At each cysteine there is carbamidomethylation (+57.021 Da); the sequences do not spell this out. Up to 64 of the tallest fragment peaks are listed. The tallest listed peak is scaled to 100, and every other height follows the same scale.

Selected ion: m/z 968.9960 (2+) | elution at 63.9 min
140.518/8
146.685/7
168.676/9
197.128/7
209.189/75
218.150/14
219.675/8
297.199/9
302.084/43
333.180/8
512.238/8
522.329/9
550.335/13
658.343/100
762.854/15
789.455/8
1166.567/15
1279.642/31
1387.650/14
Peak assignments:
m/z 218.150: y2+ +AK
m/z 333.180: y3+ +D
m/z 658.343: y6+ +PVE
m/z 1387.650: y13+
m/z 762.854: y14++ +H
m/z 550.335: b5+
m/z 1166.567: b11+
m/z 1279.642: b12+ +I
m/z 197.128: int(PV)
m/z 512.238: int(PVEDA)
Peptide matches:
#1 VLTVHGSEDEVIPVEDAK | high, 90%
Modified residues: none
Mass error: -0.8 ppm
Backbone bonds with an ion: 6 of 17
Residues whose order the peaks leave open: V1-V4, G6-V11, P13-E15, A17-K18

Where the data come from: The sample analysed here came from Arabidopsis thaliana. Peptides were generated by digestion with trypsin. Mass spectrometer Q Exactive HF, fragmentation HCD.